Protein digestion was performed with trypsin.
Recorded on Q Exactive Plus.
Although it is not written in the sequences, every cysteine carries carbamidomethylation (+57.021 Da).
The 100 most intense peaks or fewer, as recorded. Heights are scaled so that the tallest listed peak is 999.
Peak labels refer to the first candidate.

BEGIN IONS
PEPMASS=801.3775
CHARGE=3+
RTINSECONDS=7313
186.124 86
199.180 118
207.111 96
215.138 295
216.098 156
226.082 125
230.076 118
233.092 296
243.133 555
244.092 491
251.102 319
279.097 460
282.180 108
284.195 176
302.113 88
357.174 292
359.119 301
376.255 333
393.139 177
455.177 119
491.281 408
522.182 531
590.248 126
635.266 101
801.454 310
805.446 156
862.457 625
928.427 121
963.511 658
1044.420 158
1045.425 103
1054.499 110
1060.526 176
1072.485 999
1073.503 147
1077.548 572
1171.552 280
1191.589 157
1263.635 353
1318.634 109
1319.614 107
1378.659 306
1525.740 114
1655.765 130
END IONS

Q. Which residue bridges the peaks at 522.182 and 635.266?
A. The observed gap, 113.084, agrees with the residue mass of leucine or isoleucine (L/I), 113.084.

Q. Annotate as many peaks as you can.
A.
  376.26 y3 +TKK
  491.28 y4 +D
  805.45 y7 +TNV
  862.46 y8 +G
  963.51 y9 +T
  1077.55 y10 +N
  1263.64 y11 +W
  1378.66 y12 +D
  1525.74 y13 +F
  279.10 b2 +YD
  393.14 b3 +N
  522.18 b4 +E
  635.27 b5 +I
  1060.53 y10-NH3
  251.10 a2
  215.14 int. EI-CO
  216.10 int. NT
  226.08 int. NE-H2O
  230.08 int. DN
  243.13 int. EI
  244.09 int. NE
  302.11 int. DW
  357.17 int. NEI
  359.12 int. DNE

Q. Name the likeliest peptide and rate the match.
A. YDNEIIEFDWNTGTNVDTKK [almost certain]

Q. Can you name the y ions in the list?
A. y3, y4, y7, y8, y9, y10, y11, y12 and y13.

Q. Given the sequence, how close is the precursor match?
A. m/z calculated: 801.3764. Resulting error: +1.4 ppm.

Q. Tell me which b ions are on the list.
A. b2, b3, b4 and b5.